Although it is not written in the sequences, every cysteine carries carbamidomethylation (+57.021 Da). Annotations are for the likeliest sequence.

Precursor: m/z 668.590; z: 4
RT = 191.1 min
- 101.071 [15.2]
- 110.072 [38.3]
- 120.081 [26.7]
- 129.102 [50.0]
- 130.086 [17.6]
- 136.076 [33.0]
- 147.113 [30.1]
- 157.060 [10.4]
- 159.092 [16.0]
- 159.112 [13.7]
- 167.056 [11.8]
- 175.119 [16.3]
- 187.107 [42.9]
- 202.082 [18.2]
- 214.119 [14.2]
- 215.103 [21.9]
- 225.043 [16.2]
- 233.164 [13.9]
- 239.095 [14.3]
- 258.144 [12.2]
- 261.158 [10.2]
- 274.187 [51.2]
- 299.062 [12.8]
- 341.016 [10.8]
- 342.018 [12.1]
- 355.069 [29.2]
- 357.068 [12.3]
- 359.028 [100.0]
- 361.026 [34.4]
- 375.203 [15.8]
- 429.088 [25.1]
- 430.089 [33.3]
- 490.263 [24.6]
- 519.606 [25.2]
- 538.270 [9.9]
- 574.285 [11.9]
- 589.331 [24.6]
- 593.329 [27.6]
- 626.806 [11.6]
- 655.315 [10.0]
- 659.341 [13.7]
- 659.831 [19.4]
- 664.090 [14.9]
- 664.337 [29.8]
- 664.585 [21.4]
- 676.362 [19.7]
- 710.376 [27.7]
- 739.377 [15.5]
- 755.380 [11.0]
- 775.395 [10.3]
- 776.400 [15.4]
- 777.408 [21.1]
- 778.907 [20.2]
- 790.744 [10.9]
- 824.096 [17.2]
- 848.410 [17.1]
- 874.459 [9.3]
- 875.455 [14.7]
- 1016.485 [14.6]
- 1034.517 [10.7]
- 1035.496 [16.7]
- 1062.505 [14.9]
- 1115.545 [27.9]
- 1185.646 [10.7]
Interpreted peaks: 147.113 is y_1 +K | 490.263 is y_5 | 589.331 is y_6 +V | 676.362 is y_7 +S | 777.408 is y_8 +T | 1034.517 is y_10 +EQ | 710.376 is y_14++ | 778.907 is y_15++ +H | 519.606 is y_15+++ | 824.096 is y_22+++ | 202.082 is b_2 +SN | 1016.485 is b_8 | 1115.545 is b_9 +V | 626.806 is b_10++ +H | 655.315 is b_11++ +G | 755.380 is b_13++ +LS | 129.102 is y_1-H2O | 130.086 is y_1-NH3 | 258.144 is y_2-NH3 | 659.341 is y_7-NH3 | 664.090 is prec-H2O++++ | 664.337 is prec-NH3++++ | 101.071 is immonium Q | 110.072 is immonium H | 159.092 is immonium W | 664.585 is prec-NH3++++ isotope
Candidate sequences:
#1 SNTEERLWVHGLSKEQTSVSGAQK	99%
Elemental formula: C113H183N35O40 | Calculated mass: 2670.3362 Da | Explained intensity: 41% | Organism: Homo sapiens | Residues whose order the peaks leave open: S1-N2, T3-W8, L12-S13, E15-Q16, S20-Q23

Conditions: The sample under study is from Homo sapiens. Experimental condition: material: ejaculated spermatozoa. The fragmentation method was HCD.